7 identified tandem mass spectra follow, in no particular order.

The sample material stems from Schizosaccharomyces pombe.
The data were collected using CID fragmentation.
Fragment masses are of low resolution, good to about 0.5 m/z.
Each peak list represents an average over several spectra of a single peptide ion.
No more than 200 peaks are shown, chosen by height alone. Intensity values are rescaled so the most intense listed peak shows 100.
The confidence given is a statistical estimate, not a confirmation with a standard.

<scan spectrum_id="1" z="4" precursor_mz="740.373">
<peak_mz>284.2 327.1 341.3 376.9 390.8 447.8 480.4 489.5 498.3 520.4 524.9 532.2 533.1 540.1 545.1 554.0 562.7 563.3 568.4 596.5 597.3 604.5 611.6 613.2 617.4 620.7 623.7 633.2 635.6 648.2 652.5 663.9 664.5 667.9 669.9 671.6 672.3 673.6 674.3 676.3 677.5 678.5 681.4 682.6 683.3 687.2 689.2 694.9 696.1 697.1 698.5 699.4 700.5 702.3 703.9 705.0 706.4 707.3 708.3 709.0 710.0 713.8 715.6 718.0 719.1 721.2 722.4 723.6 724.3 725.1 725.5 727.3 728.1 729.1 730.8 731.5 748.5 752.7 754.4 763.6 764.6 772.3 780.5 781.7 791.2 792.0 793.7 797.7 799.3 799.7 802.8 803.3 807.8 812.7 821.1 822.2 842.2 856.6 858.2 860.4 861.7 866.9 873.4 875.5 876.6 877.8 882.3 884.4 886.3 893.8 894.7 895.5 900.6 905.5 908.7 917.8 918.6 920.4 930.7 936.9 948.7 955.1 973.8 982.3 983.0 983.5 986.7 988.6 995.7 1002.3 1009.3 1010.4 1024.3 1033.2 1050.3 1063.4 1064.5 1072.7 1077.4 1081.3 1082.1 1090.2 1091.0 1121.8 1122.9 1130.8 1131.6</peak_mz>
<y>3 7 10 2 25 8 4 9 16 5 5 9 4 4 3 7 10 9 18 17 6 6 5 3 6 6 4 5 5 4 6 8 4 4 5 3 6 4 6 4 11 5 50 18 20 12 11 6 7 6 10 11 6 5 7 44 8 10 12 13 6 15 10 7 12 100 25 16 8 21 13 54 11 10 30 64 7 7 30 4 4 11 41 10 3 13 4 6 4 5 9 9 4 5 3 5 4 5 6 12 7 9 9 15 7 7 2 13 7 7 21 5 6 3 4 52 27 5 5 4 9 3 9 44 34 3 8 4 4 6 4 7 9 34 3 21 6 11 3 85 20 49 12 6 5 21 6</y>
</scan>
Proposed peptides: {"QRPSVLVNTEDDENGIKPSDEDFLLK": 0.99}
Mods: none
Share of listed intensity explained: 29%
What each peak is:
- b6++, 341.3
- b7++, 390.8
- b8++, 447.8
- b9++, 498.3
- y4, 520.4
- b5, 568.4
- y10++, 596.5
- b6, 681.4
- b6 M+1, 682.6
- y19+++, 727.3
- b7, 780.5
- y14++, 802.8
- y15++, 860.4
- b16++, 884.4
- y16++, 917.8
- b17++, 948.7
- y17++, 982.3
- b9, 995.7
- y18++, 1033.2
- y9, 1063.4
- y9 M+1, 1064.5
- y19++, 1090.2

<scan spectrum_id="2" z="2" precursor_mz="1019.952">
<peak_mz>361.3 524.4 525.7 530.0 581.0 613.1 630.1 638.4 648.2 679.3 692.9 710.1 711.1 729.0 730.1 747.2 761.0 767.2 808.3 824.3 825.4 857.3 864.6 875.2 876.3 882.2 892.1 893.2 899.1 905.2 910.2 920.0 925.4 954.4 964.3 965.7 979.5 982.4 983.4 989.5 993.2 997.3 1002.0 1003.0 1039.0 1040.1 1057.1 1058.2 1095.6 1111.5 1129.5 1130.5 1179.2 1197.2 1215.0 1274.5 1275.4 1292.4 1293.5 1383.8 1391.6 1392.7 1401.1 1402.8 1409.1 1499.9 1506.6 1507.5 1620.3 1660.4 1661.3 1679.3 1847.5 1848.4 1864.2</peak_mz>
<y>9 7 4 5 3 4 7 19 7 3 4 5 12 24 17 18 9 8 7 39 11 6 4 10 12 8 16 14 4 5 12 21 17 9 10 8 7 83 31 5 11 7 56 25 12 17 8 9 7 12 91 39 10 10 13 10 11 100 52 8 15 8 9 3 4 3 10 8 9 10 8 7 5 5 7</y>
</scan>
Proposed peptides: {"SLSMNDVYFGTGENYWR": 0.99}
Mods: none
Share of listed intensity explained: 57%
What each peak is:
- y2, 361.3
- y3, 524.4
- b6-H2O, 630.1
- y4, 638.4
- b6, 648.2
- b7, 747.2
- y5, 767.2
- y6, 824.3
- y6 M+1, 825.4
- y14++, 876.3
- y15++, 920.0
- y7, 925.4
- y8-H2O, 964.3
- y8, 982.4
- y8 M+1, 983.4
- y9-H2O, 1111.5
- y9, 1129.5
- y9 M+1, 1130.5
- y10-H2O, 1274.5
- y10, 1292.4
- y10 M+1, 1293.5
- y11, 1391.6
- y11 M+1, 1392.7
- y12, 1506.6
- y12 M+1, 1507.5

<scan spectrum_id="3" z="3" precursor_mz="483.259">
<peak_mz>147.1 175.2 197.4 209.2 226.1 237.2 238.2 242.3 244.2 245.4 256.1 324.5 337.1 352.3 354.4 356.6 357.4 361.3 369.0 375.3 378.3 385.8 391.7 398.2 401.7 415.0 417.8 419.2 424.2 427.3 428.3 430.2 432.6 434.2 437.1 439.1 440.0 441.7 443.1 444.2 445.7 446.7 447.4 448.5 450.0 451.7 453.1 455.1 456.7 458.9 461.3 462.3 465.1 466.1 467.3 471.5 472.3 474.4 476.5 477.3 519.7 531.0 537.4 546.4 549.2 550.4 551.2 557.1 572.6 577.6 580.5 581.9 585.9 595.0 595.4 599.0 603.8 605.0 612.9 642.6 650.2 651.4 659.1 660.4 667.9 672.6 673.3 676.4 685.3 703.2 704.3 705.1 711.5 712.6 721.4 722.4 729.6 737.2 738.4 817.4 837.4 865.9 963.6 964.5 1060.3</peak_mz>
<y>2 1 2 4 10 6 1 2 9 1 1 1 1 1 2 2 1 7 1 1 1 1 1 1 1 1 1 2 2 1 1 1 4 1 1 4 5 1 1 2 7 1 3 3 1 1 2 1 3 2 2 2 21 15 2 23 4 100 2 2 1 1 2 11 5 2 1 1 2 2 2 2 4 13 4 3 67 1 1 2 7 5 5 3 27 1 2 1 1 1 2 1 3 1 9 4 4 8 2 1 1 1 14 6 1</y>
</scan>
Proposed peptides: {"LKDKPESTSSVEK": 0.99}
Mods: none
Share of listed intensity explained: 31%
What each peak is:
- y10++, 546.4
- y5, 549.2
- y11-H2O++, 595.0
- y11++, 603.8
- y6, 650.2
- y12++, 667.9
- b6, 711.5
- b6 M+1, 712.6
- y7, 737.2
- y9, 963.6
- y9 M+1, 964.5

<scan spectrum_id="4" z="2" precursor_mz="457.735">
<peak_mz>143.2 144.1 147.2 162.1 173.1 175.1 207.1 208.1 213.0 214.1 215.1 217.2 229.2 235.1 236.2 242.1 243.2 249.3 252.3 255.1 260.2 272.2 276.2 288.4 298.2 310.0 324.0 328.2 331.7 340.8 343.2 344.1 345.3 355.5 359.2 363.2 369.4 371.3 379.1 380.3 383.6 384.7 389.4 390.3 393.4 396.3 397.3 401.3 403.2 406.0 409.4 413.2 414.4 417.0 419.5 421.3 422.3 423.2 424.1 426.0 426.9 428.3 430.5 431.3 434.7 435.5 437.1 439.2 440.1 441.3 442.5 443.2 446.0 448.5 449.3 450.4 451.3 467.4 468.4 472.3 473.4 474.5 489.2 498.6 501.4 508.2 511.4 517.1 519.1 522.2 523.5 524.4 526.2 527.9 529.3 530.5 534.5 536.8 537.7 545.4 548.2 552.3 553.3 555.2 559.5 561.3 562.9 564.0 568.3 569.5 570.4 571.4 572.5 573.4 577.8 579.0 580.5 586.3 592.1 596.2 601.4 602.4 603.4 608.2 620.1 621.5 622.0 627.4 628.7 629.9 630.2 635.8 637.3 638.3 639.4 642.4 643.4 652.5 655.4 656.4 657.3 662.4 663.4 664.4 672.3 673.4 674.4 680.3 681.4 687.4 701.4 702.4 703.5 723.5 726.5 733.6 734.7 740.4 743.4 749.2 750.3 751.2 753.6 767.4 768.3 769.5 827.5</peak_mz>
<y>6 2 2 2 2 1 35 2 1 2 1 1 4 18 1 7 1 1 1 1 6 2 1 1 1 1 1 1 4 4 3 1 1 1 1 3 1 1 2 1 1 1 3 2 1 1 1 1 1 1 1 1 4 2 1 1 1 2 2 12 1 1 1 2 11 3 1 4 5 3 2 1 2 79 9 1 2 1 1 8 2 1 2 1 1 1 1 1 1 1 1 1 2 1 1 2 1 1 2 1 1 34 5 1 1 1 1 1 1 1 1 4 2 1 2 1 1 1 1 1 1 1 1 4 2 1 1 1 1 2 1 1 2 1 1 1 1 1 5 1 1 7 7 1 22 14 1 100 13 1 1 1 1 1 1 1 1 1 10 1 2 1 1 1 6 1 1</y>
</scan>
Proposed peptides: {"SFQYEIK": 0.99}
Mods: none
Share of listed intensity explained: 58%
What each peak is:
- a2, 207.1
- b2, 235.1
- y2-H2O, 242.1
- y2, 260.2
- y5++, 340.8
- b3, 363.2
- y6++, 414.4
- p-H2O++, 448.5
- b4, 526.2
- y4, 552.3
- y4 M+1, 553.3
- b5-H2O, 637.3
- b5-H2O M+1, 638.3
- b5, 655.4
- b5 M+1, 656.4
- y5-H2O, 662.4
- y5-NH3, 663.4
- y5-NH3 M+1, 664.4
- y5, 680.3
- y5 M+1, 681.4
- b6, 768.3

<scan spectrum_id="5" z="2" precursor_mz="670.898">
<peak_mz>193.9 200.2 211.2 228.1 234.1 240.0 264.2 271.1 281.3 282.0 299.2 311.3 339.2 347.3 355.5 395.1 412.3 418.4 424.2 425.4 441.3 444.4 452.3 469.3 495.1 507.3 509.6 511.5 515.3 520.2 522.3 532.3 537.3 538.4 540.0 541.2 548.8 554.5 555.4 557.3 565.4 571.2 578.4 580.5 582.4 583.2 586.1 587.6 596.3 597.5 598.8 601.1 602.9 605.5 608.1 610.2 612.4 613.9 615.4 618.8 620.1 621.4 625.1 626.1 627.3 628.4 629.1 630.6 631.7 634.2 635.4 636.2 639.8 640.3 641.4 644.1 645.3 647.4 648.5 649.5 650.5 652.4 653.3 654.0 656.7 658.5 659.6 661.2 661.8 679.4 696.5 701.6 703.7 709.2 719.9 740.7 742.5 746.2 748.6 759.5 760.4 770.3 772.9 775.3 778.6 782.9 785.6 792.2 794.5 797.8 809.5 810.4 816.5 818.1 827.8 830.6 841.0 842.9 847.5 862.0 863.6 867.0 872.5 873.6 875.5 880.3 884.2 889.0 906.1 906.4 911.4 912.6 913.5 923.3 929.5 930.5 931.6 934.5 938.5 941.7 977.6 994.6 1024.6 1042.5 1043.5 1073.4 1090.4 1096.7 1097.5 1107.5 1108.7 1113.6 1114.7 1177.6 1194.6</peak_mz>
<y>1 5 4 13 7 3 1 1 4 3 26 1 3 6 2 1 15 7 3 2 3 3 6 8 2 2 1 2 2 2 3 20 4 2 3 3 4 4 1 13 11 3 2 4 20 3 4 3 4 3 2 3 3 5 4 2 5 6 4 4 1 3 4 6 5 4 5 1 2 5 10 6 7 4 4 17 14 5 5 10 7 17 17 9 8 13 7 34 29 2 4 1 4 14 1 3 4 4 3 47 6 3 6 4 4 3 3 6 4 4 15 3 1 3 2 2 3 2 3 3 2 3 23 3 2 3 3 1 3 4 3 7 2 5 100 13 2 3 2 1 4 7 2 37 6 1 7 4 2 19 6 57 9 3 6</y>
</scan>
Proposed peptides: {"NIALGINLNALSK": 0.99}
Mods: none
Share of listed intensity explained: 51%
What each peak is:
- a2, 200.2
- b2, 228.1
- y2, 234.1
- b3, 299.2
- y3, 347.3
- b4, 412.3
- a5, 441.3
- b5-NH3, 452.3
- b5, 469.3
- y5-NH3, 515.3
- y5, 532.3
- y11++, 557.3
- b6-NH3, 565.4
- b6, 582.4
- p-H2O++, 661.8
- b7-NH3, 679.4
- y7, 759.5
- y7 M+1, 760.4
- b8, 809.5
- b8 M+1, 810.4
- y8, 872.5
- y8 M+1, 873.6
- y9, 929.5
- y9 M+1, 930.5
- b10, 994.6
- y10-H2O, 1024.6
- y10, 1042.5
- y10 M+1, 1043.5
- b11, 1107.5
- b11 M+1, 1108.7
- y11, 1113.6
- y11 M+1, 1114.7
- b12-NH3, 1177.6
- b12, 1194.6

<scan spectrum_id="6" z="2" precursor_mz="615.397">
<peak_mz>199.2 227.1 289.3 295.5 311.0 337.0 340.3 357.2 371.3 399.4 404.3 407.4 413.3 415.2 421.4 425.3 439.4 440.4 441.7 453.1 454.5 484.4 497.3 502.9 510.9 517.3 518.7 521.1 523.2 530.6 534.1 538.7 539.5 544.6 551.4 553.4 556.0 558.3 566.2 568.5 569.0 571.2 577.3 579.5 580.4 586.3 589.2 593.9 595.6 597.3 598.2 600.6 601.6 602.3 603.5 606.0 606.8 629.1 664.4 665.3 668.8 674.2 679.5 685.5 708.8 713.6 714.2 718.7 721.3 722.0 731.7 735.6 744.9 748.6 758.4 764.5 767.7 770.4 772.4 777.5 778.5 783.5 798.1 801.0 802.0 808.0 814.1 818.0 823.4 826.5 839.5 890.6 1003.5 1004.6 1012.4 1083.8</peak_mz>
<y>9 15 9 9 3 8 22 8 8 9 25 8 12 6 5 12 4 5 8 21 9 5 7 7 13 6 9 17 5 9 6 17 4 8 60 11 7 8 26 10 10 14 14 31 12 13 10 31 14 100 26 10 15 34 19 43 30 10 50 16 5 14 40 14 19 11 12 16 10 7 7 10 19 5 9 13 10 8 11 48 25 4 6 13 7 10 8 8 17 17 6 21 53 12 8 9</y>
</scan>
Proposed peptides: {"LLLLILFDAAK": 0.99}
Mods: none
Share of listed intensity explained: 33%
What each peak is:
- a2, 199.2
- b2, 227.1
- y3, 289.3
- b3, 340.3
- y4, 404.3
- a4, 425.3
- y5, 551.4
- p-H2O++, 606.0
- y6, 664.4
- y6 M+1, 665.3
- b6, 679.5
- y7, 777.5
- y7 M+1, 778.5
- b7, 826.5
- y8, 890.6
- y9, 1003.5
- y9 M+1, 1004.6
- b10, 1083.8

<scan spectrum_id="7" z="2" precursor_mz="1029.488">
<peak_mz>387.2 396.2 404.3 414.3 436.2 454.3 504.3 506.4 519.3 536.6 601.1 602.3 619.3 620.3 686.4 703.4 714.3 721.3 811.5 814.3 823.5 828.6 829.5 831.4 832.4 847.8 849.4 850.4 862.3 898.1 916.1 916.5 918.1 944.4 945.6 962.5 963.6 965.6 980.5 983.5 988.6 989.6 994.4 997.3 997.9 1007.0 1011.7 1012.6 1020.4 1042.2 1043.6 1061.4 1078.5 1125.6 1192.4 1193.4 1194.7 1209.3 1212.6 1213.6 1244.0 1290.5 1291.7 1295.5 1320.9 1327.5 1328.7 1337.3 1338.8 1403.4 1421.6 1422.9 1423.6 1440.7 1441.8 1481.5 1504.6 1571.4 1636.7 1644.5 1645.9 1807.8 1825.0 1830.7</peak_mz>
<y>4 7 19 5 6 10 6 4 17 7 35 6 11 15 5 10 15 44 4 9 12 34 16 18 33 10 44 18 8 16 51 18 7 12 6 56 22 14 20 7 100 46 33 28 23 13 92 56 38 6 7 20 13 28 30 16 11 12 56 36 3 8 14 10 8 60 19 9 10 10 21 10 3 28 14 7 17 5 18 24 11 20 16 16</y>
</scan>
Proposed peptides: {"QVGEGM[+15.9949]IDSYIQTTDAVSK": 0.99}
Mods: oxidation on M6
Share of listed intensity explained: 47%
What each peak is:
- y4-NH3, 387.2
- b4-H2O, 396.2
- y4, 404.3
- b4, 414.3
- b5-NH3, 454.3
- y5, 519.3
- y6, 620.3
- a7 or y7-H2O, 703.4
- b7-NH3, 714.3
- y7, 721.3
- y8-H2O, 831.4
- y8-NH3, 832.4
- y8, 849.4
- y8 M+1, 850.4
- y17++, 916.1
- y9-H2O, 944.4
- y9-H2O M+1, 945.6
- y9, 962.5
- y9 M+1, 963.6
- y18++, 965.6
- p-H2O++, 1020.4
- b10-H2O, 1078.5
- y10, 1125.6
- y11, 1212.6
- y11 M+1, 1213.6
- y12, 1327.5
- y12 M+1, 1328.7
- b13-NH3, 1421.6
- y13-NH3, 1423.6
- y13, 1440.7
- y13 M+1, 1441.8
- b15-H2O, 1636.7
- b17-NH3, 1807.8
- y17, 1830.7